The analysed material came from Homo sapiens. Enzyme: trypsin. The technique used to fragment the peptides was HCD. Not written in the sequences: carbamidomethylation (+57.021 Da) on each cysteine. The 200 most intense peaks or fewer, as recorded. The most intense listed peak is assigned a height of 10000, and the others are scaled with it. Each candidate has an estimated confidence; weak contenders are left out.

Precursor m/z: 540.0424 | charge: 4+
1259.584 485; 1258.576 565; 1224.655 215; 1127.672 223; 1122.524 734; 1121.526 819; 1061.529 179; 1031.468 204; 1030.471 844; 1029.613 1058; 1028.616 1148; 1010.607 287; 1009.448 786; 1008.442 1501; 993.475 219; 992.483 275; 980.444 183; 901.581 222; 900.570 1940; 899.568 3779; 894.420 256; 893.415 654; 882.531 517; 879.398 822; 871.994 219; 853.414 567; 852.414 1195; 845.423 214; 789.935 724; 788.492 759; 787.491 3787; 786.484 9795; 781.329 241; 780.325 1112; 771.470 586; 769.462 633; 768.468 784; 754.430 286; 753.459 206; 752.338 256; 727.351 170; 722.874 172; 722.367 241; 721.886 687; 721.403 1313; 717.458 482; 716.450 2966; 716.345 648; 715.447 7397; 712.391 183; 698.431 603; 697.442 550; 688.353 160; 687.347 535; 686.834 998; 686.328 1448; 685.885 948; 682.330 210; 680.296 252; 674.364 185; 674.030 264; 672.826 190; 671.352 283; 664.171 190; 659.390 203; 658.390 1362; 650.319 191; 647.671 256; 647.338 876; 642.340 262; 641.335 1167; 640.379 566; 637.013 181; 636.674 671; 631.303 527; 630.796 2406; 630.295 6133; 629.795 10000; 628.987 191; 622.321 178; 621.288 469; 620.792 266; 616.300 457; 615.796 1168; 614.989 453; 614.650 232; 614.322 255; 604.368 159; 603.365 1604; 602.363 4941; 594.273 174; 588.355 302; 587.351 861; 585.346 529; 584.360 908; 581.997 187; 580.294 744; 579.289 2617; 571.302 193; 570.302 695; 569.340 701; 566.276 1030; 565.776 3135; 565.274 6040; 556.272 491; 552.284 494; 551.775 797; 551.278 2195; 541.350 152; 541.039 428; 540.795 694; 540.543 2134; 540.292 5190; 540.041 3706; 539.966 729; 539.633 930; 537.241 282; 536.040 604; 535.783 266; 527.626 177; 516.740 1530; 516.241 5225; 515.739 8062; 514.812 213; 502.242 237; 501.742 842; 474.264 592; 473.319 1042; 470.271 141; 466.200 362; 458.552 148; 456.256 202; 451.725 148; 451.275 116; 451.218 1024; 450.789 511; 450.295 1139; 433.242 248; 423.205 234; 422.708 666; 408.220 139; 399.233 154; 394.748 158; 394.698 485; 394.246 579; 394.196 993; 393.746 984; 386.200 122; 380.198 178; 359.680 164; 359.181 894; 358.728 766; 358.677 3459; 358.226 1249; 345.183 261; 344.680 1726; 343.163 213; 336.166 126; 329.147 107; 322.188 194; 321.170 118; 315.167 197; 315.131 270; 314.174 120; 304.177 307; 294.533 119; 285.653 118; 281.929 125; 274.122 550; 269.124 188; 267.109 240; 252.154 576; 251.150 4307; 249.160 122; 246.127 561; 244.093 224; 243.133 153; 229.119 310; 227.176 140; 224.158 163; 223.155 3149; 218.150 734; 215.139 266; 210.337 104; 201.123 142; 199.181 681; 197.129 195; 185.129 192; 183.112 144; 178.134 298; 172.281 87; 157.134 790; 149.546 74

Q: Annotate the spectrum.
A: 218.15 = y2 +AK, 473.32 = y4 +RV, 602.36 = y5 +E, 715.45 = y6 +I, 358.23 = y6 2+, 786.48 = y7 +A, 393.75 = y7 2+, 899.57 = y8 +L, 1028.62 = y9 +E, 514.81 = y9 2+, 1127.67 = y10 +V, 685.89 = y13 2+ +GGE, 721.40 = y14 2+ +A, 789.94 = y15 2+ +H, 674.03 = y19 3+, 251.15 = b2 +HL, 322.19 = b3 +A, 579.29 = b5 +QE, 716.35 = b6 +H, 358.68 = b6 2+, 394.20 = b7 2+ +A, 422.71 = b8 2+ +G, 451.22 = b9 2+ +G, 1030.47 = b10 +E, 515.74 = b10 2+, 565.27 = b11 2+ +V, 1258.58 = b12 +E, 629.80 = b12 2+, 647.34 = b18 3+, 201.12 = y2-NH3, 697.44 = y6-H2O, 768.47 = y7-H2O, 769.46 = y7-NH3, 1010.61 = y9-H2O, 304.18 = b3-H2O, 556.27 = b11-H2O 2+, 620.79 = b12-H2O 2+, 223.16 = a2, 688.35 = a6, 535.78 = precursor-NH3 4+, 540.04 = precursor 4+, 157.13 = LA-CO internal, 185.13 = LA internal, 215.14 = EL-CO internal, 229.12 = EV internal, 243.13 = EL internal, 244.09 = GGE internal, 267.11 = EH internal, 314.17 = ELA internal, 315.13 = AGGE internal, 329.15 = AQE internal, 343.16 = GGEV internal, 399.23 = IER internal, 456.26 = ERVA internal, 470.27 = AIER internal, 224.16 = a2 M+1, 252.15 = b2 M+1, 358.73 = y6 2+ M+1, 359.18 = b6 2+ M+1, 359.68 = b6 2+ M+2, 394.25 = y7 2+ M+1, 394.70 = b7 2+ M+1, 394.75 = y7 2+ M+2, 516.24 = b10 2+ M+1, 516.74 = b10 2+ M+2, 540.29 = precursor 4+ M+1, 540.54 = precursor 4+ M+2, 540.80 = precursor 4+ M+3, 565.78 = b11 2+ M+1, 566.28 = b11 2+ M+2, 580.29 = b5 M+1, 603.37 = y5 M+1, 604.37 = y5 M+2, 630.30 = b12 2+ M+1, 630.80 = b12 2+ M+2, 631.30 = b12 2+ M+3, 647.67 = b18 3+ M+1, 674.36 = y19 3+ M+1, 716.45 = y6 M+1, 717.46 = y6 M+2, 787.49 = y7 M+1, 788.49 = y7 M+2, 900.57 = y8 M+1, 901.58 = y8 M+2, 1029.61 = y9 M+1, 1031.47 = b10 M+1, 1259.58 = b12 M+1

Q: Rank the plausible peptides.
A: {"HLAQEHAGGEVELAIERVAK": 0.99}

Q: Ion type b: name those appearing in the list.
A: b2, b3, b5, b6, b7, b8, b9, b10, b11, b12 and b18.